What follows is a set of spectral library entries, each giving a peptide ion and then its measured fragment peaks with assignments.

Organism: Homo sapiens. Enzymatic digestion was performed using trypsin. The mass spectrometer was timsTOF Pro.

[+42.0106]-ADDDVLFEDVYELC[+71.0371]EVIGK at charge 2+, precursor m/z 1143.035
204.14 3 y2
231.06 2 internal DD
277.12 2 internal FE
289.15 2
328.08 2
330.13 2 internal DDV
346.09 21 internal DDD
416.29 5 y4
417.28 4
431.15 2
441.12 6 b4-18
445.17 2
459.14 36 b4
464.23 2
489.21 4
507.21 3
512.20 7
528.26 2
530.21 25
545.32 5 y5
549.26 2
558.21 100 b5
558.23 4
576.23 3
604.31 4
620.31 3
623.31 2
636.24 2
645.29 2
654.28 2
661.29 3
671.29 73 b6
706.31 3
719.38 19 y6
723.39 3
727.87 2
818.36 30 b7
832.46 18 y7
833.40 2
909.43 2
924.38 3
943.52 2
947.40 3 b8
948.40 6
961.51 5 y8
962.51 10
992.55 2
1015.80 3
1062.44 10 b9
1062.49 2
1124.56 14 y9
1125.56 14 y9 isotope
1126.58 3
1161.47 3
1162.49 6
1165.48 2
1224.63 4
1337.73 2
1338.66 3 y11
1411.63 3
1454.60 2
1467.70 20 y12
1614.76 2 y13
1615.77 9
Confidence: near certain

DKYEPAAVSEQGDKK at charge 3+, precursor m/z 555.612
226.12 3 b2-18
244.13 3 b2
275.21 7 y2
351.17 5
389.19 4 b3-18
407.19 7 b3
429.21 4 b8-17^2+
445.74 5 y8^2+
447.26 12 y4
449.20 4
461.21 3 internal YEPA
499.18 3
508.25 3
517.19 4
518.23 5 b4-18
532.25 3
536.24 30 b4
557.29 19
562.25 3
563.25 3
575.32 18 y5
589.30 3
592.35 3
596.32 3
608.28 3
617.29 4
630.33 3
633.29 6 b5
645.28 4
646.32 5
660.33 4
663.30 3
670.32 3
686.35 14 y6-18
687.31 5 b6-17
688.33 6
704.32 31 b6
704.33 3
704.36 13 y6
711.85 3
722.43 3
737.36 3
747.36 5 a7
756.36 3
757.35 9 b7-18
759.41 3
773.38 6 y7-18
774.37 6 y7-17
775.36 54 b7
791.39 100 y7
811.42 4
835.40 3
855.39 4
856.42 4 b8-18
874.44 5 b8
875.44 5
890.46 23 y8
961.49 16 y9
1021.55 8
1032.53 9 y10
1109.66 10
1129.58 9 y11
1129.59 33
1240.62 5 y12-18
Confidence: near certain